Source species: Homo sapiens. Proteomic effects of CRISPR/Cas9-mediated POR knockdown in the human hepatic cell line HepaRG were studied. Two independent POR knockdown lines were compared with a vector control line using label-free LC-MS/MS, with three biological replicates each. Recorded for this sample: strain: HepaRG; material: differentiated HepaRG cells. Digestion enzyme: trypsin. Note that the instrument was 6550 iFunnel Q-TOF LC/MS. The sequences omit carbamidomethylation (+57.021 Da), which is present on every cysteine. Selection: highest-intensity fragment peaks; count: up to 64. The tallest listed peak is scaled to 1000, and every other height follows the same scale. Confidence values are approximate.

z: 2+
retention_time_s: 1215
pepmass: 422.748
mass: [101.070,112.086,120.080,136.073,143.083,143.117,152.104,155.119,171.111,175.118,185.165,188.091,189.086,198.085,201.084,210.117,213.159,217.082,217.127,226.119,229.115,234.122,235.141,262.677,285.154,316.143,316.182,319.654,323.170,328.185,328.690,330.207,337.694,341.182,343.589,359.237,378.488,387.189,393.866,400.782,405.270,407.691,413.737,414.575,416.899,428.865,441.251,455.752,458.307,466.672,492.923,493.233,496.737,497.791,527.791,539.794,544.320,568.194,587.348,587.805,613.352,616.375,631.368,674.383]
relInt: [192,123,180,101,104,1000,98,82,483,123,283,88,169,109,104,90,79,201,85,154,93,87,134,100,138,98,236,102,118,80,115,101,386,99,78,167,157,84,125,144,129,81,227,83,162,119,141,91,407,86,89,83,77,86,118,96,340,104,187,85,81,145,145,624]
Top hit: GISEVLAR
Estimated probability: 99%
Mods: none
Elemental formula: C36H65N11O12
Bonds covered: 5 of 7
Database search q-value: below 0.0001
Source protein: Mitofusin-2 (MFN2, O95140)
Species: Homo sapiens
Stretches of unproven order: G1-I2, L6-A7
Peaks accounted for: 112.086: immonium R-NH3; 143.117: a_2; 171.111: b_2; 175.118: y_1; 328.690: y_6-H2O(2+); 337.694: y_6(2+); 359.237: y_3; 387.189: b_4; 413.737: precursor-H2O(2+); 458.307: y_4; 587.348: y_5; 674.383: y_6